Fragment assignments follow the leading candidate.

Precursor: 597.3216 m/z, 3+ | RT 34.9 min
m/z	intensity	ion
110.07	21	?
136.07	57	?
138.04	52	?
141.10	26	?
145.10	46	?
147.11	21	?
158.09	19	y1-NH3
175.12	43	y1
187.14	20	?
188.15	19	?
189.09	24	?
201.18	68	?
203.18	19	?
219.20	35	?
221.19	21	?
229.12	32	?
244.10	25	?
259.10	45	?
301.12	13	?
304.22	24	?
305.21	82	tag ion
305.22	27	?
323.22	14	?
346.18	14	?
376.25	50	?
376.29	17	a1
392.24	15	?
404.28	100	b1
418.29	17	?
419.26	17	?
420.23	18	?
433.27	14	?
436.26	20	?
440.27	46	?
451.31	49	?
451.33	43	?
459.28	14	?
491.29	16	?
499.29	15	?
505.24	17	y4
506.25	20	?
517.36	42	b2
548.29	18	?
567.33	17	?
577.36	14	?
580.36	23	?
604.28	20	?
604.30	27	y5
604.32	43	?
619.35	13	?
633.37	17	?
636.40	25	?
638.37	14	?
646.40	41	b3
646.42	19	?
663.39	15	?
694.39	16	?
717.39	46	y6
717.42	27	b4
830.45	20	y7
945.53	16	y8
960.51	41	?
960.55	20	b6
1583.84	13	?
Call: (itraq8)-VIEAQDLLVENSR, 99%
Monoisotopic mass: 1788.9888 Da
Share of listed intensity explained: 29%
Bond coverage: 10 of 12
Precursor neutral mass: 1788.943 Da

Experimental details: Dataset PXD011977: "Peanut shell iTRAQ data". Sampled organism(s): Arachis hypogaea. Sample conditions: run type: fraction series; material: shell; extract: high-pH reversed-phase peptide fraction; itraq channels: mixed treatment conditions. The proteins were cleaved with trypsin. Acquisition instrument: TripleTOF 5600.